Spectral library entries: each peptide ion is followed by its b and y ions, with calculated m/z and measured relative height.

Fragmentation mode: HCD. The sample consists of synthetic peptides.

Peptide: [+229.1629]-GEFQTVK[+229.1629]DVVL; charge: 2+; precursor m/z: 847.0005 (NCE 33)
1406.8092 (2) y10
1277.7666 (3) y9
1130.6982 (2) y8
1002.6396 (4) y7
901.5920 (3) y6
891.4774 (6) b6
802.5236 (8) y5
792.4089 (5) b5
781.4531 (68) b10(2+)
731.9189 (60) b9(2+)
691.3613 (7) b4
682.3847 (100) b8(2+)
624.8713 (13) b7(2+)
563.3027 (5) b3
416.2343 (10) b2
287.1917 (2) b1
231.1703 (1) y2

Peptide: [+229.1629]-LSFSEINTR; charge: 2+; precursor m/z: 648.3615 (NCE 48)
1020.5563 (1) b7
953.4687 (15) y8
906.5134 (3) b6
866.4366 (5) y7
793.4293 (50) b5
719.3682 (7) y6
664.3867 (43) b4
632.3362 (6) y5
577.3547 (39) b3
503.2936 (36) y4
477.2380 (2) y8(2+)
430.2863 (71) b2
390.2096 (16) y3
343.2543 (81) b1
276.1666 (30) y2
175.1190 (100) y1

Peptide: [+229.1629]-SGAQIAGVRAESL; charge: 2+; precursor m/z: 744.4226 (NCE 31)
1171.6429 (13) y12
1114.6215 (5) y11
1043.5844 (8) y10
915.5258 (9) y9
913.5305 (12) b8
814.4620 (18) b7
802.4418 (21) y8
757.4406 (26) b6
731.4046 (13) y7
686.4034 (33) b5
678.8753 (32) b12(2+)
674.3832 (3) y6
635.3593 (100) b11(2+)
575.3148 (10) y5
573.3194 (49) b4
570.8380 (12) b10(2+)
535.3194 (65) b9(2+)
445.2608 (28) b3
419.2137 (2) y4
374.2237 (18) b2
348.1765 (2) y3
317.2022 (43) b1
219.1339 (23) y2
132.1019 (6) y1

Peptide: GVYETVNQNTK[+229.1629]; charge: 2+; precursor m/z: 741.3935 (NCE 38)
1162.6266 (6) y8
1033.5840 (25) y7
932.5363 (34) y6
833.4678 (100) y5
719.4249 (41) y4
591.3663 (70) y3
550.2507 (8) b5
477.3234 (47) y2
376.2757 (44) y1
320.1605 (18) b3
157.0972 (6) b2

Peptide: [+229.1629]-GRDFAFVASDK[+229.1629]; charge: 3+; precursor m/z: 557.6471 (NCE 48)
1022.5621 (2) b7
923.4937 (13) b6
895.5087 (31) y6
776.4252 (18) b5
748.4402 (27) y5
705.3881 (11) b4
649.3718 (46) y4
578.3347 (37) y3
558.3197 (14) b3
547.3032 (4) b8(2+)
511.7847 (11) b7(2+)
491.3027 (20) y2
462.2505 (30) b6(2+)
448.2580 (100) y6(2+)
443.2928 (8) b2
388.7163 (24) b5(2+)
376.2757 (83) y1
374.7238 (63) y5(2+)
353.1977 (20) b4(2+)
287.1917 (7) b1
279.6635 (89) b3(2+)
222.1500 (20) b2(2+)